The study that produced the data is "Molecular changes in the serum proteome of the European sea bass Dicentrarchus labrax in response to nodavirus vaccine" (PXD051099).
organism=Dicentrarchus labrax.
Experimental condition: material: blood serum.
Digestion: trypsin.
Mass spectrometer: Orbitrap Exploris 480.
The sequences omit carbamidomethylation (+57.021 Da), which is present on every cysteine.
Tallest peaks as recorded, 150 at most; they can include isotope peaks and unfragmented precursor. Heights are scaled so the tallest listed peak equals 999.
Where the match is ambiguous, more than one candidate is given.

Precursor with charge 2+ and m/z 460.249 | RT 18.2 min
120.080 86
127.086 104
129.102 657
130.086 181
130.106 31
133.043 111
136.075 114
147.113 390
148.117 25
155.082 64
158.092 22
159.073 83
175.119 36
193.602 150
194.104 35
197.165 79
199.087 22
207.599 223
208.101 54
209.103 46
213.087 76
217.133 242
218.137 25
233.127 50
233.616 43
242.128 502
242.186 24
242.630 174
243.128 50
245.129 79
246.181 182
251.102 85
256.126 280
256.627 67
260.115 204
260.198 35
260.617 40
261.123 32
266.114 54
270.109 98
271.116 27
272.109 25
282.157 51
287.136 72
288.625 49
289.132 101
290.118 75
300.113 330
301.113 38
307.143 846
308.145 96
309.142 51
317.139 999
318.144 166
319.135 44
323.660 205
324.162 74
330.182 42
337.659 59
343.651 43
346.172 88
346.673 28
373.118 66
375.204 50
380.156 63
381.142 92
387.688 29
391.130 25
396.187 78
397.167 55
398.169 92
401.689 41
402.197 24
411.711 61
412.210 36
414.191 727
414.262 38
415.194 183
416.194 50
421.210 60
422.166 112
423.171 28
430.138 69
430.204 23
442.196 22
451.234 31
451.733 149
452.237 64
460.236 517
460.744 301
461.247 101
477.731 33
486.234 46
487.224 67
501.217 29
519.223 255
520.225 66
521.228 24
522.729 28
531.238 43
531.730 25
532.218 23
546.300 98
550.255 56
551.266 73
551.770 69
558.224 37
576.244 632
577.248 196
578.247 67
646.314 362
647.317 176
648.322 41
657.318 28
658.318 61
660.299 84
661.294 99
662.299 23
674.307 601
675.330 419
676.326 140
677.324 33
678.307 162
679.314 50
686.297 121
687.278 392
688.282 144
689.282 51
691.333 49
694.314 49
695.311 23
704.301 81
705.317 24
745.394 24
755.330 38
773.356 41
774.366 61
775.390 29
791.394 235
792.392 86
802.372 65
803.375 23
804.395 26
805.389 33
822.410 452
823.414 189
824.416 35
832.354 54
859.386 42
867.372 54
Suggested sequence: no confident match
Observed mass: 918.483 Da